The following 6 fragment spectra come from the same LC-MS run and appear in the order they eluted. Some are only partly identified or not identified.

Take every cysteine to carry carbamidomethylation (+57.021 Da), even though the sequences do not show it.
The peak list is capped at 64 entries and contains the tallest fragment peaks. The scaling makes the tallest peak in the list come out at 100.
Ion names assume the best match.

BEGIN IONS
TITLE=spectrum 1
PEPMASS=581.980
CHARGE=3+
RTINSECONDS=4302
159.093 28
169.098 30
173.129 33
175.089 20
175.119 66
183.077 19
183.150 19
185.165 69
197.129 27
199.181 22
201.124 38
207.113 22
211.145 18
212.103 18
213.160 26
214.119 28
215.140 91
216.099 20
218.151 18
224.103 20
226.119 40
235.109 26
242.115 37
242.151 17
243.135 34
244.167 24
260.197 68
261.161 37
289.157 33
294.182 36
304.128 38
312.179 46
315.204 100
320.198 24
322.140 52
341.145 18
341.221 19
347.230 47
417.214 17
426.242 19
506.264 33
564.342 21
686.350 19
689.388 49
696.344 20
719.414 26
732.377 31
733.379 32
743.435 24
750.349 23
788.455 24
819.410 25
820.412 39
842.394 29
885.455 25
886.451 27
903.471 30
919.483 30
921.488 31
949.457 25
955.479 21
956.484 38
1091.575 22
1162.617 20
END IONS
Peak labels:
260.197	y(2) +LK
689.388	y(6)
788.455	y(7) +V
1162.617	y(10) +PNY
226.119	b(2) +PQ
341.145	b(3) +D
956.484	b(8)
Best match: PQDKLPNYVTNVDLK (likely)

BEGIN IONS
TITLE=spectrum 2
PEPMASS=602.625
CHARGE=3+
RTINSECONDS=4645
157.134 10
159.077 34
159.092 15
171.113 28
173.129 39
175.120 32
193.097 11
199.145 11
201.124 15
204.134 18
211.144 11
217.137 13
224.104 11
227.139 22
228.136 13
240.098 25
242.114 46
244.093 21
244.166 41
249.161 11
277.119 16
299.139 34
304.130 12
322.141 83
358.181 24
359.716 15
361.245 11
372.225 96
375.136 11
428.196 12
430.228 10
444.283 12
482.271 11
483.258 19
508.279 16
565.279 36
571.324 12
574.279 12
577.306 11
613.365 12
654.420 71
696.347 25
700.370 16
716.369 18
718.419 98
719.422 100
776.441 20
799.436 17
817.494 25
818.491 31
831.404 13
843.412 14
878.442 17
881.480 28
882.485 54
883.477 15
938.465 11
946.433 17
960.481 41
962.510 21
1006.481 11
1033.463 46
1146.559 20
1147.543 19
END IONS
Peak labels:
175.120	y(1) +R
716.369	y(5)
831.404	y(6) +D
946.433	y(7) +D
1033.463	y(8) +S
171.113	b(2) +VA
Best match: VALNEMLSDDSYYKR selected as M+2 (likely); VALN[Deamidated]EMLSDDSYYKR selected as M+1 (unlikely)
Deamidation and a 13C precursor both add about 1 Da.
Source protein: UDP-glucuronosyltransferase (UGT41A1, G9LPV2)

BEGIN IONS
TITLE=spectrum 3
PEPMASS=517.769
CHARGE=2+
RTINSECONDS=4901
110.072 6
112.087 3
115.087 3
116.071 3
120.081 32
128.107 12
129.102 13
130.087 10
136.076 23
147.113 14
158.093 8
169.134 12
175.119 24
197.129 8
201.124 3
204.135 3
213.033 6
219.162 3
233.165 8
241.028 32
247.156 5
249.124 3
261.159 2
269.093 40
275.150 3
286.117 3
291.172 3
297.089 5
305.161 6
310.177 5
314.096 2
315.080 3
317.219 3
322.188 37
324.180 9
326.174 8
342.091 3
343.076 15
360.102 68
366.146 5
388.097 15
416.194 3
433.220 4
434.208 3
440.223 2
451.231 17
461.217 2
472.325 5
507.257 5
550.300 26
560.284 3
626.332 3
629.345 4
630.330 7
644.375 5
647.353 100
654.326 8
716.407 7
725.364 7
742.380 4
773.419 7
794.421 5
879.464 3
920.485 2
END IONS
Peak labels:
147.113	y(1) +K
310.177	y(2) +Y
742.380	y(6)
725.364	b(6)
129.102	y(1)-H2O
130.087	y(1)-NH3
275.150	b(2)-H2O
128.107	a(1)
110.072	imm(H)
120.081	imm(F)
136.076	imm(Y)
Best match: [Acetyl]-LHFDGLYK (possible); PGHEYKFR selected as M+1 (unlikely)
More than one peptide fits the precursor and some of the fragments.

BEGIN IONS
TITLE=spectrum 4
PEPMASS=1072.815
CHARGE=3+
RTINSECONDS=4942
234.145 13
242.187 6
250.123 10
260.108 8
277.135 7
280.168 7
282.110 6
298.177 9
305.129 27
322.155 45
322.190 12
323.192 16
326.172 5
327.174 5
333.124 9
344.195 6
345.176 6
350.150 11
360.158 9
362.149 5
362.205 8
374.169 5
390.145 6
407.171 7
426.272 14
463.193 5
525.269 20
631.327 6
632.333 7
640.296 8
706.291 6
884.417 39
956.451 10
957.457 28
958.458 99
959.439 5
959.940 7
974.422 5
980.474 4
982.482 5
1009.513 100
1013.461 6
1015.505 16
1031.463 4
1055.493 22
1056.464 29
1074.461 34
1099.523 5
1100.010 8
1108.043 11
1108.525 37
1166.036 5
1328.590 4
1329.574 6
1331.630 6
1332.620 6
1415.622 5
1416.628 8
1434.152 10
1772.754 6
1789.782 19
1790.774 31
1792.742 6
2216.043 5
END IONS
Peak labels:
234.145	y(2) +SK
362.205	y(3) +Q
525.269	y(4) +Y
640.296	y(5) +D
884.417	y(7) +PF
1013.461	y(8) +E
1328.590	y(11) +SNN
1415.622	y(12) +S
1790.774	y(15) +PN[Deamidated]Y
959.940	y(16)²⁺ +K
2216.043	y(19) +PSL
1108.525	y(19)²⁺
1166.036	y(20)²⁺ +D
1434.152	y(25)²⁺
350.150	b(2) +WY
407.171	b(3) +G
344.195	y(3)-H2O
345.176	y(3)-NH3
1772.754	y(15)-H2O
1099.523	y(19)-H2O²⁺
1100.010	y(19)-NH3²⁺
706.291	b(6)-NH3
322.155	a(2)
280.168	internal-PSL-H2O
298.177	internal-PSL
360.158	internal-PFD
374.169	internal-GTNT
426.272	internal-PSLK
1416.628	y(12) iso1
Best match: WYGTNTYDPSLKPN[Deamidated]YSSNNEPFDYQSK (likely)

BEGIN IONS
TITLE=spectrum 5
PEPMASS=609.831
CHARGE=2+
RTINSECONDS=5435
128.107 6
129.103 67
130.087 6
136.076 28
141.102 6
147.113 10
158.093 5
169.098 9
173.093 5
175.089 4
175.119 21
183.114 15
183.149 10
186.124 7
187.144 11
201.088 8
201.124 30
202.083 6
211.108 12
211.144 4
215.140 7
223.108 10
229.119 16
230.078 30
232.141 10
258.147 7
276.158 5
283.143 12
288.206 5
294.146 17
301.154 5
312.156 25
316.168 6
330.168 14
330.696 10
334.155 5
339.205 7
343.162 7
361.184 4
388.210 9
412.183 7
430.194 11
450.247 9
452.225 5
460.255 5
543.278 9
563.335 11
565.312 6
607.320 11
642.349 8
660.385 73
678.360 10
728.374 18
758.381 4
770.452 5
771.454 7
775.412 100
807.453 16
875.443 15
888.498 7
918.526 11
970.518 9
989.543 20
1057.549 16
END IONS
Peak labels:
175.119	y(1) +R
232.141	y(2) +G
361.184	y(3) +E
460.255	y(4) +V
607.320	y(5) +F
678.360	y(6) +A
775.412	y(7) +P
388.210	y(7)²⁺
888.498	y(8) +L
989.543	y(9) +T
229.119	b(2) +EV
330.168	b(3) +T
158.093	y(1)-NH3
758.381	y(7)-NH3
211.108	b(2)-H2O
312.156	b(3)-H2O
201.124	a(2)
316.168	internal-PAF
Best match: EVTLPAFVEGR selected as M+1 (confident)
Mods: none
Monoisotopic mass: 1216.6452 Da
Backbone bonds with an ion: 9 of 10
Residues whose order the peaks leave open: E1-V2

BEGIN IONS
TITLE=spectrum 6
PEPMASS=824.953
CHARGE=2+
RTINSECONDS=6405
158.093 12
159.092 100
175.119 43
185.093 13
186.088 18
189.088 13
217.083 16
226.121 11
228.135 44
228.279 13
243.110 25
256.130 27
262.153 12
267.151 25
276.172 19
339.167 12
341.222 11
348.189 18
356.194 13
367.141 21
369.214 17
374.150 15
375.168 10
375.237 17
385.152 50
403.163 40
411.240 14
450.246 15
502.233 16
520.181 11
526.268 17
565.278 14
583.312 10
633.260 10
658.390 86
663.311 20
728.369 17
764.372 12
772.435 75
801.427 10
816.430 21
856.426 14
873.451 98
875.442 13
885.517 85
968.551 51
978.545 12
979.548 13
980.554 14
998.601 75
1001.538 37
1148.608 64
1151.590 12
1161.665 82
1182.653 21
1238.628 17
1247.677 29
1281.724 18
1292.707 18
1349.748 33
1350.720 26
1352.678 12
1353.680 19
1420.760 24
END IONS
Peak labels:
175.119	y(1) +R
262.153	y(2) +S
375.237	y(3) +L
658.390	y(6) +PSV
772.435	y(7) +N
885.517	y(8) +L
998.601	y(9) +L
1161.665	y(10) +Y
1292.707	y(11) +M
1420.760	y(13) +AG
228.135	b(2) +IN
356.194	b(4) +AG
158.093	y(1)-NH3
339.167	b(4)-NH3
243.110	internal-NAG
341.222	internal-LLN
374.150	internal-NAGM
Best match: INAGMYLLNPSVLSR selected as M+1 (confident)
Mods: none
Monoisotopic mass: 1646.8814 Da
Backbone bonds with an ion: 10 of 14
Source protein: mannose-1-phosphate guanylyltransferase (101736019, A0A8R2AKE3)
Residues whose order the peaks leave open: I1-N2, A3-G4, P10-V12

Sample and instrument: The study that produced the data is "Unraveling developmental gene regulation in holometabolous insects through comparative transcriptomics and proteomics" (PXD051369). The sample comes from Bombyx mori. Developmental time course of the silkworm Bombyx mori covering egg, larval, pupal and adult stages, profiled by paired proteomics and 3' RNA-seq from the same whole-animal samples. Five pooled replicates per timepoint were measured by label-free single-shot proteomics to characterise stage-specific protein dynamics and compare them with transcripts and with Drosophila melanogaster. Sample details: material: whole animal; time: pupa, day 3 post-pupation; stage: pupa. Protein cleavage by trypsin. The spectra come from Orbitrap Exploris 480, and fragmentation was by HCD.